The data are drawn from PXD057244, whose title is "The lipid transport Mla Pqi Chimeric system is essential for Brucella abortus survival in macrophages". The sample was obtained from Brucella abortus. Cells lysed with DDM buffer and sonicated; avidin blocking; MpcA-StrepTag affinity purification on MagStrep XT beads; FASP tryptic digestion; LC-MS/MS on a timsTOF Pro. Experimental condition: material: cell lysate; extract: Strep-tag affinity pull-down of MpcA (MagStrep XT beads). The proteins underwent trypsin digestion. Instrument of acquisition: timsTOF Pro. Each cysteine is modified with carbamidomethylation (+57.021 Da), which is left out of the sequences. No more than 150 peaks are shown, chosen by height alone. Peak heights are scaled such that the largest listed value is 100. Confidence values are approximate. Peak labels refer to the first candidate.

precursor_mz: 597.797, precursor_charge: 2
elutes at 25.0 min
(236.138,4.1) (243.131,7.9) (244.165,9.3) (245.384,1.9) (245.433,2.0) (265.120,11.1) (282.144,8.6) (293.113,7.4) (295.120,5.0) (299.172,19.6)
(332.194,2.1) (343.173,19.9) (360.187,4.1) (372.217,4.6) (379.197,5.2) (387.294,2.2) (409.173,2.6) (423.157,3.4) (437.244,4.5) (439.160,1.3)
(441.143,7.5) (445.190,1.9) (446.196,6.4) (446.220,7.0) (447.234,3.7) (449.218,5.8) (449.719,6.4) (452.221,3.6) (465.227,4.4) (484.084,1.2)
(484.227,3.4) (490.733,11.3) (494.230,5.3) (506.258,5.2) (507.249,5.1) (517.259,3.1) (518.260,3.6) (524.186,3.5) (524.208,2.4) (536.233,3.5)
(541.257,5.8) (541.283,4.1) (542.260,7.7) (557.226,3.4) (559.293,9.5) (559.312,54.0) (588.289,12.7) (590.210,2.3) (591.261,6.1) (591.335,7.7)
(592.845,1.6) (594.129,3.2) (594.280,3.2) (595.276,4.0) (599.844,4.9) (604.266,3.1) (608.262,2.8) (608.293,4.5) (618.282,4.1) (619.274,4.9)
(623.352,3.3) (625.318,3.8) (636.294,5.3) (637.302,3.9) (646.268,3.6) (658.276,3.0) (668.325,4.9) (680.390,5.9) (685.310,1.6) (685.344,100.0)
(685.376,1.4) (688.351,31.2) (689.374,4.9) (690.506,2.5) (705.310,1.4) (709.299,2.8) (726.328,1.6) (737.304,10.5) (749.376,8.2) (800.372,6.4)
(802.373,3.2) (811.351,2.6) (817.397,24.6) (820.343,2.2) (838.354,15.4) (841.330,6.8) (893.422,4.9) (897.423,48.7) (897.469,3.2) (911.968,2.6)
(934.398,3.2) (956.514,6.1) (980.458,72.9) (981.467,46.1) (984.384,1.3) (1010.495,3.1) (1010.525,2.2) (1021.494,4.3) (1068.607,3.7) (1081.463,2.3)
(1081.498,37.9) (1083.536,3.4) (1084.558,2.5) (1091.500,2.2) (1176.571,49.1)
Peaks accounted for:
  244.165 y2
  446.220 y4
  559.312 y5
  688.351 y6
  817.397 y7
  980.458 y8
  490.733 y8 2+
  1081.498 y9
  541.257 y9 2+
  507.249 b4
  636.294 b5
  749.376 b6
  800.372 y7-NH3
  360.187 b3-H2O
  618.282 b5-H2O
  608.293 a5
  637.302 b5 13C
  981.467 y8 13C
Likeliest peptide: ITYEELSDPK [99%]
Mods: none; Chemical formula: C53H83N11O20; Calculated monoisotopic mass: 1193.5816 Da; Bonds covered: 7 of 9; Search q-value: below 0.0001; Species: Brucella abortus; Measured neutral mass: 1193.579 Da; Stretches of unproven order: S7-D8, P9-K10
Probable second peptide in the scan: QGLPDPAMNPR/2 at m/z 598.30, with b3 299.172, y4 517.259, y6 685.344, y8 897.423